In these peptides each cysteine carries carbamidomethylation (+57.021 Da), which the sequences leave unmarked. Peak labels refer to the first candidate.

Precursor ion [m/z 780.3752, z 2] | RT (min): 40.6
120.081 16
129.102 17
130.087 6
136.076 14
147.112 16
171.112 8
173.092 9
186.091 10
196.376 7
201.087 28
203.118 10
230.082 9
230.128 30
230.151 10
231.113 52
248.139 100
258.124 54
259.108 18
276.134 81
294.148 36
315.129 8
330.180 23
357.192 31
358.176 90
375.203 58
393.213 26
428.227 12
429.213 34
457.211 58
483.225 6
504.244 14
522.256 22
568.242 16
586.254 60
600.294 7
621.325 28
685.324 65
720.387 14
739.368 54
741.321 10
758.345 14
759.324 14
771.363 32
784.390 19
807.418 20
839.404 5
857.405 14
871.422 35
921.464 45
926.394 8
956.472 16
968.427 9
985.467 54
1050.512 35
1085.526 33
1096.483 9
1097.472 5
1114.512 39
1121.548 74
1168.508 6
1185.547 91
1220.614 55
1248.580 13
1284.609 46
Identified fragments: y1 147.11, y2 294.15, y3 457.21, y4 586.25, y5 685.32, y6 784.39, y7 871.42, y8 985.47, y9 1114.51, y10 1185.55, y11 1284.61, b2 276.13, b3 375.20, y1-18 129.10, y1-17 130.09, y2-64 230.15, y3-64 393.21, y4-64 522.26, y4-18 568.24, y5-64 621.33, y6-64 720.39, y8-64 921.46, y9-64 1050.51, y9-17 1097.47, y10-64 1121.55, y10-17 1168.51, y11-64 1220.61, b2-18 258.12, b2-17 259.11, b3-18 357.19, b3-17 358.18, b4-18 428.23, b4-17 429.21, b7-18 758.35, b7-17 759.32, b10-18 1085.53, b11-18 1248.58, a2 248.14, precursor-18^2+ 771.36, internal VA 171.11, internal AE-28 173.09, internal AE 201.09, internal AEN 315.13, immonium F 120.08, immonium Y 136.08
Proposed sequence: QFVAENSVVEYM[+15.9949]K
Match confidence: firm, 99%
Close rivals: none in contention
Precursor mass error: +1.3 ppm; Matched intensity: 83%; Protein: Cullin-1 (SMACR_07196, A0A8S8ZRM1); Residues: 251-263

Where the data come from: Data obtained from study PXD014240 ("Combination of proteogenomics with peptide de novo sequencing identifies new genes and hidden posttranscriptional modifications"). The sample originates from Sordaria macrospora. The sample: strain: R19027 (wild type); genotype: wild type; genome: PRJNA391581; material: mycelium; time: 7 days; medium: BMM liquid medium; method: trypsin digestion, pH 8. Digestion protease: trypsin.